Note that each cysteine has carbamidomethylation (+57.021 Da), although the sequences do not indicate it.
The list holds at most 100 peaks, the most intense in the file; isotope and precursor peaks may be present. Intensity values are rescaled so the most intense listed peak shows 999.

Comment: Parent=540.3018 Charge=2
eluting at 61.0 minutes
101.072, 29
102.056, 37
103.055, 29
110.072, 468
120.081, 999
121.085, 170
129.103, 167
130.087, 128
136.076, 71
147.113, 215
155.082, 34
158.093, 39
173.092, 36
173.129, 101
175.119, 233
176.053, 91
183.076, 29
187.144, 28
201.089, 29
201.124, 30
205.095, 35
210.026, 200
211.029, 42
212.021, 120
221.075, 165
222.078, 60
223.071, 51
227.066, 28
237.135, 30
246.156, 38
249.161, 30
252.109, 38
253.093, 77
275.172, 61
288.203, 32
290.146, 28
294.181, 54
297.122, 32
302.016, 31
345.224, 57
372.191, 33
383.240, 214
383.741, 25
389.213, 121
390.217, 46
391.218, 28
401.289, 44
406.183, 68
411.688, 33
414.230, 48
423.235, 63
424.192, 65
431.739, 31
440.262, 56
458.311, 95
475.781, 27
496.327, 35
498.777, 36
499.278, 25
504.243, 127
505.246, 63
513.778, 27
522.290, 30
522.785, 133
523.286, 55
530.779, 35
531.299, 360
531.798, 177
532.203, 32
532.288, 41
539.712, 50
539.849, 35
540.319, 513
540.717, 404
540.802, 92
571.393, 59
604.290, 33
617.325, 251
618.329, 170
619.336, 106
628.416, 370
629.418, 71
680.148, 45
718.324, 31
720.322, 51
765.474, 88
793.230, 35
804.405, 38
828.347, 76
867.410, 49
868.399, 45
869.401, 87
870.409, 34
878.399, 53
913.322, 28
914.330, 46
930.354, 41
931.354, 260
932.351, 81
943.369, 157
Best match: EANHGLLVAR (prob. 0.99)
Calculated monoisotopic mass: 1078.5883 Da | Bond coverage: 9 of 9 | From protein: Caveolae-associated protein 3 (CAVIN3, Q969G5) | Residues: 110-119 | Species: Homo sapiens | Measured neutral mass: 1078.589 Da | Specificity: one end was not made by the enzyme
Annotation: a1 (102.056), immonium H (110.072), y1-NH3 (158.093), a2 (173.092), y1 (175.119), b2-H2O (183.076), b2 (201.089), y2 (246.156), b3-H2O (297.122), y3 (345.224), y7^2+ (383.240), y7^2+ 13C (383.741), y8^2+ (440.262), y4 (458.311), y9^2+ (475.781), parent-H2O^2+ (531.299), parent-H2O^2+ 13C (531.798), y5 (571.393), b6-H2O (604.290), y6 (628.416), y6 13C (629.418), y7 (765.474)

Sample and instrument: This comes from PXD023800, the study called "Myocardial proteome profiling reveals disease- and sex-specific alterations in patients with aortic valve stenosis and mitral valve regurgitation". Organism: Homo sapiens. Sample details: run type: pooled QC; method: Q Exactive HF-X, label-free data-dependent acquisition, unfractionated. Peptides were generated by digestion with trypsin. Fragmentation | HCD.